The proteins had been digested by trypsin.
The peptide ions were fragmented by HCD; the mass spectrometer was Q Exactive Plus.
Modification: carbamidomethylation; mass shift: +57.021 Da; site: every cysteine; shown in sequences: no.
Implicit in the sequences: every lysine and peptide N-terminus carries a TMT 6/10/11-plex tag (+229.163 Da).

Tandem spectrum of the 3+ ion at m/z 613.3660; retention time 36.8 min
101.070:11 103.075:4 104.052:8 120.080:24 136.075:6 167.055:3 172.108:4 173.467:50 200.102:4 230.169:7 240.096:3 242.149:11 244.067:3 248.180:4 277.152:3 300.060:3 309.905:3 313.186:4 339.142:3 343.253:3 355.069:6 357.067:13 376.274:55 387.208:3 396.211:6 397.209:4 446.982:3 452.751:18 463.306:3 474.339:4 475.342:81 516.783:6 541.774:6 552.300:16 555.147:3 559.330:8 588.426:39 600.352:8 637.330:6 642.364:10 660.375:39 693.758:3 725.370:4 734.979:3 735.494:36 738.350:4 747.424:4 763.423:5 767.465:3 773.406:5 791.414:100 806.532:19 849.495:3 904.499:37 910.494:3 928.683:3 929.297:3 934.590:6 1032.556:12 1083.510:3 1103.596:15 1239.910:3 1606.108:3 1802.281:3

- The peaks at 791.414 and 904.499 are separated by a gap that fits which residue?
  The observed gap, 113.085, agrees with the residue mass of leucine or isoleucine (L/I), 113.084.

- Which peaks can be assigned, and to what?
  [(376.27, "y1"), (475.34, "y2"), (588.43, "y3"), (735.49, "y4"), (806.53, "y5"), (934.59, "y6"), (559.33, "b3"), (660.38, "b4"), (791.41, "b5"), (904.50, "b6"), (1032.56, "b7"), (1103.60, "b8"), (642.36, "b4-H2O"), (773.41, "b5-H2O"), (763.42, "a5"), (172.11, "QA-CO internal"), (200.10, "QA internal"), (242.15, "IQ internal"), (313.19, "IQA internal"), (101.07, "Imm-Q"), (104.05, "Imm-M"), (120.08, "Imm-F"), (230.17, "tag ion")]

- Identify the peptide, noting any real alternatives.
  1) TVETMIQAFLVK	0.99

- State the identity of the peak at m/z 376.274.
  The ion at m/z 376.274 is y1, corresponding to the last residue (K), charge 1+.

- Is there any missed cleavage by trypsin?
  Missed sites: 0.

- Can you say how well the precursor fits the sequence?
  The calculated m/z comes out at 613.3669, for an error of -1.5 ppm.

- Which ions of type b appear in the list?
  b3, b4, b5, b6, b7 and b8.